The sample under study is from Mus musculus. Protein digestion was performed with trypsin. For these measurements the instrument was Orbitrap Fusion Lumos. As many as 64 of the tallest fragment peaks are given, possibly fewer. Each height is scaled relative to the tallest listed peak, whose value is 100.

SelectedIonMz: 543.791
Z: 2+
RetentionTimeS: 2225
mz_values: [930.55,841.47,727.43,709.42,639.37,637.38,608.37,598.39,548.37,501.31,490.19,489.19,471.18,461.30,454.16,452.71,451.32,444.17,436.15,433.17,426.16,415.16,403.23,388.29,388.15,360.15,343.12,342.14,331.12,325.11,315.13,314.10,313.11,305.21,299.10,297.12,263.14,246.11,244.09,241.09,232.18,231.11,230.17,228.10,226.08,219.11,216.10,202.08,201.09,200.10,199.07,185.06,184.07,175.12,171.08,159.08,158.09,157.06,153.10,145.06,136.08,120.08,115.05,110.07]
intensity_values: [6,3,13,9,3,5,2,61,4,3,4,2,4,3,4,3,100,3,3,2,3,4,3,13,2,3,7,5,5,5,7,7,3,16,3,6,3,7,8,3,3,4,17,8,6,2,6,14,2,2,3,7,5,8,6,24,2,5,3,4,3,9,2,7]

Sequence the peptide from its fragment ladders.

The 2+ precursor ion, m/z 543.791, has neutral mass 1085.567 Da.

We read the y series from the C-terminus, starting from water plus a proton (19.018):
y1 451.32: +432.30 = K(+304.21)
y2 598.39: +147.07 = F
y3 727.43: +129.04 = E
y4 841.47: +114.04 = N
Last y ion to whole peptide (MH+): 245.10 = a gap of unknown composition

b series, reading in from the N-terminus, initial value a proton (1.007):
b2 159.08: +158.07 = a gap (could be A + S, or G + T, in either order)
b3 246.11: +87.03 = S
b4 360.15: +114.04 = N
b5 489.19: +129.04 = E
Delta mass, final b ion to full peptide (MH+ minus water): 579.37 = a gap (could be F + K(+304.21), in either order)

Partial sequence: <158.07>SNEFK[TMTpro].

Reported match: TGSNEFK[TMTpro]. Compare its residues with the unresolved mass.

158.07 = TG (calculated 158.069)
Calculated mass 1085.568 Da; observed 1085.567 Da.

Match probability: 98%
Ions assigned: immonium F (120.08); internal GS (145.06); b2 (159.08); internal SN-H2O (184.07); internal SN (202.08); internal NE-CO (216.10); internal NE-H2O (226.08); b3-H2O (228.10); internal NE (244.09); b3 (246.11); cleaved tag (305.21); internal SNE-H2O (313.11); internal SNE (331.12); b4-H2O (342.14); b4-NH3 (343.12); b4 (360.15); internal GSNE (388.15); y1 (451.32); b5-H2O (471.18); b5 (489.19); y2 (598.39); y3-H2O (709.42); y3 (727.43); y4 (841.47)